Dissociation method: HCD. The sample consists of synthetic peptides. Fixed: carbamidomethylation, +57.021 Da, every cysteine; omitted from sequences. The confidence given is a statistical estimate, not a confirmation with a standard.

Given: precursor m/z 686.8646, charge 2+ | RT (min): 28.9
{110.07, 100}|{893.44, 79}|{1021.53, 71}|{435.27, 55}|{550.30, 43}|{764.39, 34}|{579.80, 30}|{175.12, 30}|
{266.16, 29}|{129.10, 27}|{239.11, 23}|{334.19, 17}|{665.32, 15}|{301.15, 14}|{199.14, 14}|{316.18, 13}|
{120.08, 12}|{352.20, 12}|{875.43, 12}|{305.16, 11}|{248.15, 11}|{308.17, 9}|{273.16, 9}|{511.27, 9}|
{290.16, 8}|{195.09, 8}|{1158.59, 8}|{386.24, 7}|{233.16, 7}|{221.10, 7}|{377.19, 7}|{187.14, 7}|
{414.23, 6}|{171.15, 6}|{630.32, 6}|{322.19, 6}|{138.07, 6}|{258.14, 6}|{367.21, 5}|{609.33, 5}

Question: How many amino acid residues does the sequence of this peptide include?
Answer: The peptide has 11 residues.

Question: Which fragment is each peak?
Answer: y1 +R at 175.12; y2 +F at 322.19; y3 +L at 435.27; y4 +D at 550.30; y5 +D at 665.32; y6 +V at 764.39; y7 +E at 893.44; y8 +K at 1021.53; y8 2+ at 511.27; y9 +H at 1158.59; y9 2+ at 579.80; y10 2+ +T at 630.32; b3 +LTH at 352.20; b5 +KE at 609.33; y2-NH3 at 305.16; y7-H2O at 875.43; b3-H2O at 334.19; a2 at 187.14; int TH-H2O at 221.10; int TH at 239.11; int KE at 258.14; int HK at 266.16; int THK at 367.21; imm(H) at 110.07; imm(F) at 120.08

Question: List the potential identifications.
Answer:
1. LTHKEVDDLFR, 99%